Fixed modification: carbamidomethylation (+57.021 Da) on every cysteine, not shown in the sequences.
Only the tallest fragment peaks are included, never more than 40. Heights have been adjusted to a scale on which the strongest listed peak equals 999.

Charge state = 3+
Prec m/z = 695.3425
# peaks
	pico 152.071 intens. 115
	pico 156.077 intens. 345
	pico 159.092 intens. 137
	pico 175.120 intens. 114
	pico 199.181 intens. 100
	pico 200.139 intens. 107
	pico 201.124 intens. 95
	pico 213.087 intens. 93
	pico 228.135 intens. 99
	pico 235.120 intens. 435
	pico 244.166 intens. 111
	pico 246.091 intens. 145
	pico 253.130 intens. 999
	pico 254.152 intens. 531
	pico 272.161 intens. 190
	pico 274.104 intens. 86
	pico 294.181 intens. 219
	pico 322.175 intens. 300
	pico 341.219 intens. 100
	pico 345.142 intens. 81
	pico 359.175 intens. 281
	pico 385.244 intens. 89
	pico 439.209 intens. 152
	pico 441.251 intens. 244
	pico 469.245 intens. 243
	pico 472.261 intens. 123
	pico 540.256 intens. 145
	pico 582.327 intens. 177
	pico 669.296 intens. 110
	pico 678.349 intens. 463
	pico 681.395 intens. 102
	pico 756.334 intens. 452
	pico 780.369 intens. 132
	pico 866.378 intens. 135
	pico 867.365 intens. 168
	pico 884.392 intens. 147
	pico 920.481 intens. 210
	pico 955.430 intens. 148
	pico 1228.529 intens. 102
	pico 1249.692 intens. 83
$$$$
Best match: GTIIMNLLSDAAQSETWPH [near certain]
Modified residues: none
Formula: C91H142N24O30S
Calculated mass: 2083.0044 Da
Share of listed intensity explained: 68%
Backbone bonds with an ion: 11 of 18
Measured neutral mass: 2083.006 Da
Peptide ends: one end was not made by the enzyme
What each peak is: y1+ 156.077, immonium W 159.092, int NL-CO 200.139, int LS 201.124, int NL 228.135, y2-H2O+ 235.120, a3+ 244.166, int MN 246.091, y2+ 253.130, b3-H2O+ 254.152, b3+ 272.161, int SDA 274.104, int NLL 341.219, int QSE 345.142, int IMN 359.175, b4+ 385.244, y3+ 439.209, int IIMN 472.261, y4+ 540.256, y5+ 669.296, y6+ 756.334, y7-H2O+ 866.378, y7-NH3+ 867.365, y7+ 884.392, y8+ 955.430, y11+ 1228.529

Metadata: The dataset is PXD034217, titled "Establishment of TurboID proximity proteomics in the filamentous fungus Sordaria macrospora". The sample analysed here came from Sordaria macrospora. The study establishes TurboID-based proximity labeling (BioID) in the filamentous fungus Sordaria macrospora, using the STRIPAK complex interactor SCI1 as bait. Four biological replicates of a deletion strain complemented with SCI1-TurboID and four of a control strain expressing free TurboID were biotin-boosted, and biotinylated proteins were affinity-enriched and quantified label-free. Digested with trypsin. Run on Q Exactive HF. Fragment m/z values are singly charged equivalents where a charge could be assigned, and as recorded otherwise.